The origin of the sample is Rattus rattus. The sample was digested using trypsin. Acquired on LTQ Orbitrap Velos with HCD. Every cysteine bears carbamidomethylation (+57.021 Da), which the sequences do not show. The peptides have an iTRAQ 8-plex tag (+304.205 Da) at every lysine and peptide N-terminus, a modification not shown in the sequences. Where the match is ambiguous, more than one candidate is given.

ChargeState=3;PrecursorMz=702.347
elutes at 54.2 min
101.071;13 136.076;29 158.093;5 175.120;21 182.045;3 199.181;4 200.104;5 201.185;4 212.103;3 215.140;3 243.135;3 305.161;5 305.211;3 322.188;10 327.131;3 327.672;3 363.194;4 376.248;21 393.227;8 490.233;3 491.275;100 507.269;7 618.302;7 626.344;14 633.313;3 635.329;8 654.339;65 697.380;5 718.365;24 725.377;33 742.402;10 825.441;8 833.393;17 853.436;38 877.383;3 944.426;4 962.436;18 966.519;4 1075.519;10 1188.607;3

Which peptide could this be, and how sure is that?
ADYAQLLEDM(ox)QNAFR, probability 99%

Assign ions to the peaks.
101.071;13 [imm. Q] 136.076;29 [imm. Y] 158.093;5 [y(1)-NH3+] 175.120;21 [y(1)+] 182.045;3 [?] 199.181;4 [?] 200.104;5 [int(AQ)] 201.185;4 [?] 212.103;3 [?] 215.140;3 [int(LE-CO)] 243.135;3 [int(LE)] 305.161;5 [y(2)-NH3+] 305.211;3 [intact tag] 322.188;10 [y(2)+] 327.131;3 [?] 327.672;3 [?] 363.194;4 [?] 376.248;21 [b(1)+] 393.227;8 [y(3)+] 490.233;3 [y(4)-NH3+] 491.275;100 [b(2)+] 507.269;7 [y(4)+] 618.302;7 [y(5)-NH3+] 626.344;14 [a(3)+] 633.313;3 [?] 635.329;8 [y(5)+] 654.339;65 [b(3)+] 697.380;5 [a(4)+] 718.365;24 [y(6)-CH4SO+] 725.377;33 [b(4)+] 742.402;10 [?] 825.441;8 [a(5)+] 833.393;17 [y(7)-CH4SO+] 853.436;38 [b(5)+] 877.383;3 [?] 944.426;4 [?] 962.436;18 [y(8)-CH4SO+] 966.519;4 [b(6)+] 1075.519;10 [y(9)-CH4SO+] 1188.607;3 [y(10)-CH4SO+]

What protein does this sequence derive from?
V-type proton ATPase catalytic subunit A (Atp6v1a, A0A1W2Q641, Rattus norvegicus), residues 645 to 659.

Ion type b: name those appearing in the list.
b1, b2, b3, b4, b5 and b6.